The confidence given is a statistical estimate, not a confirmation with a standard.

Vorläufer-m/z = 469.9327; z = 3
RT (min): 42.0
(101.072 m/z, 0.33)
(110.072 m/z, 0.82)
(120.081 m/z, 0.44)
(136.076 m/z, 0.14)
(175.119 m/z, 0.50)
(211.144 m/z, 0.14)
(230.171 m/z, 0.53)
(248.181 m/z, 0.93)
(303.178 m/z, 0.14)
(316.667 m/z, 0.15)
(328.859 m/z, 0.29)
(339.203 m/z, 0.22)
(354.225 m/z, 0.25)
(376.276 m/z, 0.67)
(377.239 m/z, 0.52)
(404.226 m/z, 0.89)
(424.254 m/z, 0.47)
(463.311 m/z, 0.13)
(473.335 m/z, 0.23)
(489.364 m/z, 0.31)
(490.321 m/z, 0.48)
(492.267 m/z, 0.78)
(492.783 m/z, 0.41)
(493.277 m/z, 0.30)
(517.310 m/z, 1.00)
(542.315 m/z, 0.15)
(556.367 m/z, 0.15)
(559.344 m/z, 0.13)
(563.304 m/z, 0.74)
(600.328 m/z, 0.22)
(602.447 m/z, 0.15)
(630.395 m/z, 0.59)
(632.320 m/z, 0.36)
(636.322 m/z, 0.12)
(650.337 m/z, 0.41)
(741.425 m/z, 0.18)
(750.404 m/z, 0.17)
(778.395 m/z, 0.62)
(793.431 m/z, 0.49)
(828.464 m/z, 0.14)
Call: (+229.16)-FN(+0.98)ASQLITQR (confident)
Modified residues: a TMT 6/10/11-plex tag on the N-terminus and deamidation on N2
Molecular formula: C59[13C]4H103N16[15N]O19
Precursor error: +3.0 ppm
Intensity explained: 53%
Bonds covered: 9 of 9
Order not fixed by the main ion series: none
What each peak is: imm. Q 101.072 | imm. F 120.081 | y(1)+ 175.119 | cleaved tag 230.171 | y(2)+ 303.178 | b(1)+ 377.239 | y(3)+ 404.226 | b(2)+ 492.267 | y(4)+ 517.310 | b(3)+ 563.304 | y(5)+ 630.395 | b(4)-H2O+ 632.320 | b(4)+ 650.337 | y(6)-NH3+ 741.425 | a(5)+ 750.404 | b(5)+ 778.395 | y(7)-NH3+ 828.464

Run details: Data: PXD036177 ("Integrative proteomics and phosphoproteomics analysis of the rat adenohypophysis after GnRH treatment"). Species sampled: Rattus norvegicus. Proteolysis: trypsin. Which instrument and fragmentation? Q Exactive HF and HCD.